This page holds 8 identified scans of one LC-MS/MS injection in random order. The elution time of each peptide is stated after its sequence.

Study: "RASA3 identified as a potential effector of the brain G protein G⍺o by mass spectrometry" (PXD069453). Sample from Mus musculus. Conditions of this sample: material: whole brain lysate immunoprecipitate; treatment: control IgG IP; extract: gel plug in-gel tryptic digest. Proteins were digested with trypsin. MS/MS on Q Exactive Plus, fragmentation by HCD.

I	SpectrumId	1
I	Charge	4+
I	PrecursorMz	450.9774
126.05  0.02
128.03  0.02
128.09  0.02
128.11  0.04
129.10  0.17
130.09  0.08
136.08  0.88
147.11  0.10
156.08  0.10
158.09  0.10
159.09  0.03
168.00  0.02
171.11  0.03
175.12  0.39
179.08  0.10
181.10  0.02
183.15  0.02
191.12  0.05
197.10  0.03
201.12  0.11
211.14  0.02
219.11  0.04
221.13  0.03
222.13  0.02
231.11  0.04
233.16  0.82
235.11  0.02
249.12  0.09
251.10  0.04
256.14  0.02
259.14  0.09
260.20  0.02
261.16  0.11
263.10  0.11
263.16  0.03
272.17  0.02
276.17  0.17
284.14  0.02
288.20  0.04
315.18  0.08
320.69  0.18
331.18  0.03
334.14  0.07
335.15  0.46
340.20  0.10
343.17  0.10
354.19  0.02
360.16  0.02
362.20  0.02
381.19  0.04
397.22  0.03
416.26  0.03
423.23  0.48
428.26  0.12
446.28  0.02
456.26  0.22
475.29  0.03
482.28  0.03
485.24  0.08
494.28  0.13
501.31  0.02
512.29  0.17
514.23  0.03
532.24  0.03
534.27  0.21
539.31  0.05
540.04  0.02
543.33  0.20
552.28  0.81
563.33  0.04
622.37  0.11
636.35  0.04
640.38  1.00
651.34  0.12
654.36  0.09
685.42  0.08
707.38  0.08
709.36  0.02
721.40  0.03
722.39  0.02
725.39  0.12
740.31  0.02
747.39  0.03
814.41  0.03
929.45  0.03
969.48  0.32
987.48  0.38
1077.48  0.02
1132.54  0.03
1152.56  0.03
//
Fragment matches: y1 +R (175.12); y2 +T (276.17); y3 +F (423.23); y4 +E (552.28); y5 +V (651.34); y6 +Y (814.41); b3 +GRE (343.17); b4 +L (456.26); b6 +PT (654.36); b7 +A (725.39); b9 +FD (987.48); y1-NH3 (158.09); y2-NH3 (259.14); y4-H2O (534.27); b2-NH3 (197.10); b6-H2O (636.35); b7-H2O (707.38); b7-H2O++ (354.19); b9-H2O (969.48); b9-H2O++ (485.24); b10-H2O (1132.54); a3 (315.18); a4 (428.26); LP-CO internal (183.15); AF-CO internal (191.12); LP internal (211.14); AF internal (219.11); FT-CO internal (221.13); FT-H2O internal (231.11); FD-CO internal (235.11); FT internal (249.12); FD internal (263.10); AFD internal (334.14); PTAFD internal (532.24); Imm-Y (136.08)
Putative peptide: GRELPTAFDYVEFTR
Confidence: 99%
Other contenders: none close
RT: 126.2 min

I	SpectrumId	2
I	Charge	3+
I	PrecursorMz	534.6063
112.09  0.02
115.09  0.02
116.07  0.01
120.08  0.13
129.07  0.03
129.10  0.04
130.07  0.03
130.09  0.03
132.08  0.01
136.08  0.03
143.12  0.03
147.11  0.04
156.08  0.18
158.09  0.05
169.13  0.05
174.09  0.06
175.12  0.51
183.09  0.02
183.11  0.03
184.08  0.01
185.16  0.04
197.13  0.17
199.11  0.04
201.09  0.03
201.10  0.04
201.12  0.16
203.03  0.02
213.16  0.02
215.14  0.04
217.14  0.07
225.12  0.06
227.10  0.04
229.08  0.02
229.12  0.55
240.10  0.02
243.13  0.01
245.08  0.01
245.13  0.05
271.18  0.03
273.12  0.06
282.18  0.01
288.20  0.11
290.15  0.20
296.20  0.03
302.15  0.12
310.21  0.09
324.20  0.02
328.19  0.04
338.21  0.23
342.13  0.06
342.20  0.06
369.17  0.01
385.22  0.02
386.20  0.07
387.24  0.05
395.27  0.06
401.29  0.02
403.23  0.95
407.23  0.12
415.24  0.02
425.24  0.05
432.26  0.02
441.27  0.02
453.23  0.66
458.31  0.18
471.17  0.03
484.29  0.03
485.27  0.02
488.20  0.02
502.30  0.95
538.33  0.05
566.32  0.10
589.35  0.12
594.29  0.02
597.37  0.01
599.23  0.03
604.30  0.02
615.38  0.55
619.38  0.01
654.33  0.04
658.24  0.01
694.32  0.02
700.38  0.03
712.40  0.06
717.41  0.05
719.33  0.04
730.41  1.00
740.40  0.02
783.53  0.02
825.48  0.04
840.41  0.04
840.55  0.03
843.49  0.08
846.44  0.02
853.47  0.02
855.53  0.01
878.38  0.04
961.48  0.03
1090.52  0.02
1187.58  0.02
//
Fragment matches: y1 +R (175.12); y2 +L (288.20); y3 +L (401.29); y4 +G (458.31); y5 +M (589.35); y6 +Q (717.41); y7 +E (846.44); y8 +D (961.48); y9 +E (1090.52); y10 +P (1187.58); y10++ (594.29); b2 +IM (245.13); b3 +G (302.15); b4 +I (415.24); y1-NH3 (158.09); y2-NH3 (271.18); y6-NH3 (700.38); a2 (217.14); a4 (387.24); Imm-R-NH3 (112.09)
Putative peptide: IMGIPEDEQMGLLR
Confidence: 99%
Other contenders: none close
RT: 130.5 min

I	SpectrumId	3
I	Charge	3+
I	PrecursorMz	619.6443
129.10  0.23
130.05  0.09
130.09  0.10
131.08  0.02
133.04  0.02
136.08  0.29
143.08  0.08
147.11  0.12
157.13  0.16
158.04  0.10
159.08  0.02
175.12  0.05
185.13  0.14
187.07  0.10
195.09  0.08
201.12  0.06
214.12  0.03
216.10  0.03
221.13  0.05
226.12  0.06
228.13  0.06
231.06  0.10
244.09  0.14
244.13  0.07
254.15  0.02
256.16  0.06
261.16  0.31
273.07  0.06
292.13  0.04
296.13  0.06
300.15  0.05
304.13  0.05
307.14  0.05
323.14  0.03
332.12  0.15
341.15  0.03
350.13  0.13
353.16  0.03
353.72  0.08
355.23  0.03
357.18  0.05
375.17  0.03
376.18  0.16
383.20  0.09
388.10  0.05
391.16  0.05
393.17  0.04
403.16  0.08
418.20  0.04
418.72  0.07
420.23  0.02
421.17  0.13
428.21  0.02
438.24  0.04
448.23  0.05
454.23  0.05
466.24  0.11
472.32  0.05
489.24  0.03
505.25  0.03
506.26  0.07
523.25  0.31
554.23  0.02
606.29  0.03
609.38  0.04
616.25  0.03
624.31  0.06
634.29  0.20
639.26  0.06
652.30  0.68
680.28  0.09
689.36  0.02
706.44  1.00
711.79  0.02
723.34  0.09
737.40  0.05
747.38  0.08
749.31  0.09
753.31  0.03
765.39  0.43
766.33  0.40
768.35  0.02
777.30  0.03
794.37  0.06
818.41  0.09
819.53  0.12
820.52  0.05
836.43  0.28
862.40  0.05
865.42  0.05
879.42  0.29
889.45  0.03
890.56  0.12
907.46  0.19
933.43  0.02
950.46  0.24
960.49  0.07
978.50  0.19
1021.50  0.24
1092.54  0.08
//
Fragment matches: y1 +K (147.11); y2 +N (261.16); y2++ (131.08); y3 +D (376.18); y6 +NEF (766.33); y7 +L (879.42); y8 +A (950.46); y9 +A (1021.50); y10 +A (1092.54); b2 +GH (195.09); b3 +T (296.13); b4 +G (353.16); b5 +I (466.24); b7 +GE (652.30); b8 +L (765.39); b8++ (383.20); b9 +A (836.43); b9++ (418.72); b10 +A (907.46); b10++ (454.23); b11 +A (978.50); y1-H2O (129.10); y1-NH3 (130.09); y2-NH3 (244.13); y6-NH3 (749.31); y7-NH3 (862.40); y8-NH3 (933.43); b5-H2O (448.23); b6-H2O (505.25); b7-H2O (634.29); b8-H2O (747.38); b9-H2O (818.41); b10-H2O (889.45); b11-H2O (960.49); a7 (624.31); a8 (737.40); AA internal (143.08); LA-CO internal (157.13); TG internal (159.08); LA internal (185.13); GE internal (187.07); AAA internal (214.12); NE-CO internal (216.10); LN internal (228.13); NE internal (244.09); LAA internal (256.16); IGE internal (300.15); LNE internal (357.18); NEF internal (391.16); ALNE internal (428.21)
Putative peptide: GHTGIGELAAALNEFDNK
Confidence: 99%
Other contenders: none close
RT: 140.2 min

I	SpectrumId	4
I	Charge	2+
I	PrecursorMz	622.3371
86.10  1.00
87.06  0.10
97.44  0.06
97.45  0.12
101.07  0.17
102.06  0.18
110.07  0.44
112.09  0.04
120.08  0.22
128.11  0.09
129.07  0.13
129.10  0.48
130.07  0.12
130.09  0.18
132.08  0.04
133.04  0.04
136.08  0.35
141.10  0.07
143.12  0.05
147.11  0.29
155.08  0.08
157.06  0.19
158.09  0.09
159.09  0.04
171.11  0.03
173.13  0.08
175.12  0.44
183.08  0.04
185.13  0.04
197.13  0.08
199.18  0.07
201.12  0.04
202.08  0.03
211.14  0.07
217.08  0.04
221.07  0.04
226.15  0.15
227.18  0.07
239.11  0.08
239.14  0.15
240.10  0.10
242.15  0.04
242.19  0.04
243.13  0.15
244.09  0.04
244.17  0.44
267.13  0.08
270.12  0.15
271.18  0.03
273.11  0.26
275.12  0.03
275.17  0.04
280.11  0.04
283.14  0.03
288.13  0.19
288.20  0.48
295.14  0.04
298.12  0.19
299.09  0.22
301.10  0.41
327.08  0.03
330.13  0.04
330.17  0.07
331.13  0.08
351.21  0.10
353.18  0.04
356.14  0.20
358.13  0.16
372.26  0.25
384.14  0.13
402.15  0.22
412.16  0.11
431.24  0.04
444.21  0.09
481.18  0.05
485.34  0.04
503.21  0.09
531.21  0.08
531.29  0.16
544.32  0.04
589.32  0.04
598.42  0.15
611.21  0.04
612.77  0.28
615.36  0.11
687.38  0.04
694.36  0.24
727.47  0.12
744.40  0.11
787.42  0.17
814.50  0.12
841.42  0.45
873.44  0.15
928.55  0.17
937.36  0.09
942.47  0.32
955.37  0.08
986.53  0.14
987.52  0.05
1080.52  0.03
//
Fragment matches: y1 +K (147.11); y2 +P (244.17); y3 +K (372.26); y4 +I (485.34); y5 +L (598.42); y6 +E (727.47); y7 +S (814.50); y8 +N (928.55); y1-H2O (129.10); y1-NH3 (130.09); y2-H2O (226.15); b2-H2O (298.12); b3-H2O (412.16); a1 (102.06); a2 (288.13); SEL internal (330.17); NSE internal (331.13); NSEL internal (444.21); Imm-L/I (86.10); Imm-N (87.06); Imm-W (159.09)
Putative peptide: EWNSELIKPK
Confidence: 99%
Other contenders: none close
RT: 71.0 min

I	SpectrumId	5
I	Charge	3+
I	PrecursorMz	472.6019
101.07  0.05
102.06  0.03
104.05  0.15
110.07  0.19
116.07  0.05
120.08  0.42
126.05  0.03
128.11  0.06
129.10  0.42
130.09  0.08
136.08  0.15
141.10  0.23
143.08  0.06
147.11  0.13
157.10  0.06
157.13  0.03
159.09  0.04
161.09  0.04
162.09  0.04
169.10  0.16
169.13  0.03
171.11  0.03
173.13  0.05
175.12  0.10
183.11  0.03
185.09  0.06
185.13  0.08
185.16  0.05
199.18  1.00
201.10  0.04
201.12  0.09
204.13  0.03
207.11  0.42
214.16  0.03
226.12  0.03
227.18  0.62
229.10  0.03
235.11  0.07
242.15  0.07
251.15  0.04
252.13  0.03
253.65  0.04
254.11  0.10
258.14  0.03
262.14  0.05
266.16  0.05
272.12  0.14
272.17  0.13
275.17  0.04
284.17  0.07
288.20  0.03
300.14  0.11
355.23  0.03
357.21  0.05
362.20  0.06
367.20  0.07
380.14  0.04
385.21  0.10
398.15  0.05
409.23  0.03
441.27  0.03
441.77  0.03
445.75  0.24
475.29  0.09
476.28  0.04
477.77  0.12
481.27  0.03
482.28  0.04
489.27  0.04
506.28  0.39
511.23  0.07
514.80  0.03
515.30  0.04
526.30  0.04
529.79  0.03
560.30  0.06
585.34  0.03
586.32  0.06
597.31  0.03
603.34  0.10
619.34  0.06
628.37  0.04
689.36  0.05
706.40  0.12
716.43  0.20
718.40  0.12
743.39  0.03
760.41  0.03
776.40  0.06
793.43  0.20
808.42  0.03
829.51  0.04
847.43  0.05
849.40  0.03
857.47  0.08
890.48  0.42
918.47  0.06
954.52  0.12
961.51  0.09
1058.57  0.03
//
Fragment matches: y1 +R (175.12); y2 +P (272.17); y3 +H (409.23); y4 +P (506.28); y4++ (253.65); y6 +SL (706.40); y7 +S (793.43); y8 +P (890.48); y8++ (445.75); y9 +A (961.51); y9++ (481.27); y10 +P (1058.57); y10++ (529.79); b2 +LI (227.18); a2 (199.18); PA-CO internal (141.10); PS-CO internal (157.10); PA internal (169.10); SL-CO internal (173.13); SL-H2O internal (183.11); PS internal (185.09); MP-CO internal (201.10); SL internal (201.12); MP internal (229.10); PSS-H2O internal (254.11); PSS internal (272.12); MPA internal (300.14); PSSL internal (385.21); Imm-M (104.05); Imm-H (110.07)
Putative peptide: LIMPAPSSLPHPR
Confidence: 90%
Other contenders: none close
RT: 94.1 min

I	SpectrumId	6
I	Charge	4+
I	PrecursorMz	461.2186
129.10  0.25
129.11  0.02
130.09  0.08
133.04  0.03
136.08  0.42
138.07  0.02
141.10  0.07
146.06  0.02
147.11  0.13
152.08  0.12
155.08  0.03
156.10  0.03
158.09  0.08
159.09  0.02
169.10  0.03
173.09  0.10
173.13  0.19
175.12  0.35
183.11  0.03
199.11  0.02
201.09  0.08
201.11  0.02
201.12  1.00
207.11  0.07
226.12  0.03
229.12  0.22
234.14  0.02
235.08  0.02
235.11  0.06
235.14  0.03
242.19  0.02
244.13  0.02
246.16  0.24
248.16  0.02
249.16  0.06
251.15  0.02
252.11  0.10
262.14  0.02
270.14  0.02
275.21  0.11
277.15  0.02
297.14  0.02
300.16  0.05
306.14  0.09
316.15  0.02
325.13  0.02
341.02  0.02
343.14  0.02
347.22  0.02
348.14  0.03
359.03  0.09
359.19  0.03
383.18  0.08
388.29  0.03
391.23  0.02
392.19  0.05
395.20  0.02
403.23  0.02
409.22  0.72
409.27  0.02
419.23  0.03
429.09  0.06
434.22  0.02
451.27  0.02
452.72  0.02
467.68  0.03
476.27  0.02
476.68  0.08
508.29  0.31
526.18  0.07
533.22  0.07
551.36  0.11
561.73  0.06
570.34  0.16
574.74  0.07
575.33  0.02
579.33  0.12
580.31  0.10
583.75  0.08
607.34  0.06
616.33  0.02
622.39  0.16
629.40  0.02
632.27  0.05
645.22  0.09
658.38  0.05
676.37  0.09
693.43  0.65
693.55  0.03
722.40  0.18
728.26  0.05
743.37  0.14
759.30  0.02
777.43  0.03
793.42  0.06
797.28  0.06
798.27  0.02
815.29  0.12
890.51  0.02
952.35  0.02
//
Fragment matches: y1 +R (175.12); y2 +A (246.16); y3 +Y (409.22); y4 +V (508.29); y5 +A (579.33); y6 +P (676.37); y7 +T (777.43); y8 +L (890.51); b2 +HN (252.11); b4 +NC(cam) (526.18); b6 +MA (728.26); b7 +S (815.29); b8 +H (952.35); b8++ (476.68); b9++ +L (533.22); b10++ +T (583.75); b11++ +P (632.27); y1-NH3 (158.09); y3-NH3 (392.19); b2-NH3 (235.08); b3-H2O (348.14); b7-H2O (797.28); b7-NH3 (798.27); b8-H2O++ (467.68); b10-H2O++ (574.74); TPA internal (270.14); Imm-C(cam) (133.04); Imm-Y (136.08)
Putative peptide: HNNC(cam)MASHLTPAVYAR
Confidence: 99%
Other contenders: none close
RT: 63.6 min

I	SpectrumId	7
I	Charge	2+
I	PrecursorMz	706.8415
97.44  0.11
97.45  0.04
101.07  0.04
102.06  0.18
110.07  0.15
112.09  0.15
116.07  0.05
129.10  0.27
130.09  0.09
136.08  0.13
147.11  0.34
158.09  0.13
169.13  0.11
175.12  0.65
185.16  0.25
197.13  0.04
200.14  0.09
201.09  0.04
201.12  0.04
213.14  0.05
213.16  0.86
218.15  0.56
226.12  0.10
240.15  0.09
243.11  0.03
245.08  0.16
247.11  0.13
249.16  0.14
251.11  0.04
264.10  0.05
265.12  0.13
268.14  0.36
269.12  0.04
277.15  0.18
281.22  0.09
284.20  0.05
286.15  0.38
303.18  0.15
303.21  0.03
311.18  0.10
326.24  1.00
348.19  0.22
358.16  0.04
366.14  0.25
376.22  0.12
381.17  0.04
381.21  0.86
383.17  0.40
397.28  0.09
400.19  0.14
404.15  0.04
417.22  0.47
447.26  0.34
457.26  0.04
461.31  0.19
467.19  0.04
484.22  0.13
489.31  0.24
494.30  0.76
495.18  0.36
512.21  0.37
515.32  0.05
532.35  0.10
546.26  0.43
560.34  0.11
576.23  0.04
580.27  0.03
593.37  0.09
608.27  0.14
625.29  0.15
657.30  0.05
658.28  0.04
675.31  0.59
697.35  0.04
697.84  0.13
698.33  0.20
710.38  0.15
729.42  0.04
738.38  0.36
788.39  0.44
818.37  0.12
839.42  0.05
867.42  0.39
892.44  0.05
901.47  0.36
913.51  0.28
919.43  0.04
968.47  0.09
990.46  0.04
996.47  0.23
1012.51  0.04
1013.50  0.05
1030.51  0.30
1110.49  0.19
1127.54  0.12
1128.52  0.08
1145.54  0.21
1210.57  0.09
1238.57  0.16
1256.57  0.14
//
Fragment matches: y1 +R (175.12); y2 +Q (303.18); y3 +N (417.22); y4 +E (546.26); y5 +E (675.31); y6 +I (788.39); y7 +L (901.47); y8 +E (1030.51); y9 +D (1145.54); b2 +(pyro)-QR (268.14); b3 +D (383.17); b4 +E (512.21); b5 +L (625.29); b6 +I (738.38); b7 +E (867.42); b8 +E (996.47); b9 +N (1110.49); b10 +Q (1238.57); y1-NH3 (158.09); y2-NH3 (286.15); y3-NH3 (400.19); y5-H2O (657.30); y5-NH3 (658.28); y8-H2O (1012.51); y8-NH3 (1013.50); y9-H2O (1127.54); y9-NH3 (1128.52); b2-NH3 (251.11); b3-NH3 (366.14); b4-NH3 (495.18); b5-NH3 (608.27); a2 (240.15); a4 (484.22); a6 (710.38); a7 (839.42); a8 (968.47); a10 (1210.57); p-H2O++ (697.84); p-NH3++ (698.33); NQ internal (243.11); DE internal (245.08); DEL internal (358.16); Imm-Q (101.07); Imm-E (102.06); Imm-R-NH3 (112.09)
Putative peptide: (pyro)-QRDELIEENQR
Confidence: 99%
Other contenders: none close
RT: 55.1 min

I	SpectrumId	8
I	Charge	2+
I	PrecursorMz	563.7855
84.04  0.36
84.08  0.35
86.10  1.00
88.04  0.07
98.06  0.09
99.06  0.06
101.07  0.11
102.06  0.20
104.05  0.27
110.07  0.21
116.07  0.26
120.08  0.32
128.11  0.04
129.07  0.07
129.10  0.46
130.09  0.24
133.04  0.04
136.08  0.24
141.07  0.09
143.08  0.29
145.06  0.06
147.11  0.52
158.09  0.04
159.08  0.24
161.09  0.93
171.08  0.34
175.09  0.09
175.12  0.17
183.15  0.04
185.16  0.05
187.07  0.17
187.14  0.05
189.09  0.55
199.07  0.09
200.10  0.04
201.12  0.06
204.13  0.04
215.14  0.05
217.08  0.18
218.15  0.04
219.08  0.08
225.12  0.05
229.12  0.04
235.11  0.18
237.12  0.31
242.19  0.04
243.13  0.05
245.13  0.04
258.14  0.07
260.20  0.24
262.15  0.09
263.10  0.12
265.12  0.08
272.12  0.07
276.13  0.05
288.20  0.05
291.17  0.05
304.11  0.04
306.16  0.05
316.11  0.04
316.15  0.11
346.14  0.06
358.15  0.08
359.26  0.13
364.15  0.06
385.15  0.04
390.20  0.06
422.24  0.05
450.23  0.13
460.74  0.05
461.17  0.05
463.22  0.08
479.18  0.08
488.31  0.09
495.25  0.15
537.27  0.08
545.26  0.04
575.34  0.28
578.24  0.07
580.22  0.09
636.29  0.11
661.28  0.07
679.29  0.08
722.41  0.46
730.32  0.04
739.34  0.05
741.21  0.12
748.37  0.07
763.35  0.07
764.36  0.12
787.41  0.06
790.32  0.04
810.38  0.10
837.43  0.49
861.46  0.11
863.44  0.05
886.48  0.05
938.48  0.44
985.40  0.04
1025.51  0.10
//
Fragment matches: y1 +K (147.11); y2 +I (260.20); y3 +V (359.26); y4 +E (488.31); y5 +S (575.34); y6 +F (722.41); y7 +D (837.43); y8 +T (938.48); y9 +S (1025.51); b2 +TS (189.09); y1-H2O (129.10); y1-NH3 (130.09); y2-H2O (242.19); y8-H2O++ (460.74); b2-H2O (171.08); b3-H2O (272.12); a2 (161.09); TD-H2O internal (199.07); EV-CO internal (201.12); TD internal (217.08); EV internal (229.12); FS internal (235.11); DF internal (263.10); STD internal (304.11); SEV internal (316.15); TDF-H2O internal (346.14); TDF internal (364.15); FSEV internal (463.22); DFSE internal (479.18); Imm-E-H2O (84.04); Imm-K-NH3 (84.08); Imm-L/I (86.10); Imm-D (88.04); Imm-E (102.06); Imm-F (120.08)
Putative peptide: TSTDFSEVIK
Confidence: 99%
Other contenders: none close
RT: 79.7 min